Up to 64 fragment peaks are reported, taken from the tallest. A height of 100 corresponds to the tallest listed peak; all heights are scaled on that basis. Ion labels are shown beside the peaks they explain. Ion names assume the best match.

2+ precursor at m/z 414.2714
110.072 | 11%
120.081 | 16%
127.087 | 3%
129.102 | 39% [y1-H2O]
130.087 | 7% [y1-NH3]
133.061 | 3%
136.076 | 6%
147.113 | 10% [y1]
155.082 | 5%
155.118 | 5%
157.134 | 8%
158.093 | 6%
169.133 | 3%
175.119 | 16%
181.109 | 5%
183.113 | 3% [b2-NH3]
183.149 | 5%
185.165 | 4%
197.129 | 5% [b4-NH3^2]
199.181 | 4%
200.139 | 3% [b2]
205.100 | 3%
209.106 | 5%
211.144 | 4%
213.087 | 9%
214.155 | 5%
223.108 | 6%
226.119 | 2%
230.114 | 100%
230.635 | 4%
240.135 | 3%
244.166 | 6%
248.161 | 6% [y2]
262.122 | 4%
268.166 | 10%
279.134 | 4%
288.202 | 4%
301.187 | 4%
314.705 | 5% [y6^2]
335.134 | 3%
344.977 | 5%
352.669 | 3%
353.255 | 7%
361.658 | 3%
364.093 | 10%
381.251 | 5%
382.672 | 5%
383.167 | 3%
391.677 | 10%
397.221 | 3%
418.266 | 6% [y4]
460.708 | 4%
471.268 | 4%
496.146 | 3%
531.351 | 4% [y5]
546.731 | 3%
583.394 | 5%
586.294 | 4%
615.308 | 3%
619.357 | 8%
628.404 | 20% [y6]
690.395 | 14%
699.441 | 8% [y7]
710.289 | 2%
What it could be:
- KAPLGITK | 0.99
Modified residues: none
Intensity explained: 23%
Cleavages seen: 6 of 7
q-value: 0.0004
Measured neutral mass: 826.528 Da
Stretches of unproven order: G5-I6

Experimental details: Source species: Moorella thermoacetica ATCC 39073. Conditions of this sample: strain: ATCC 39073. Proteolytic enzyme: trypsin. Measured on Orbitrap Fusion Lumos (HCD).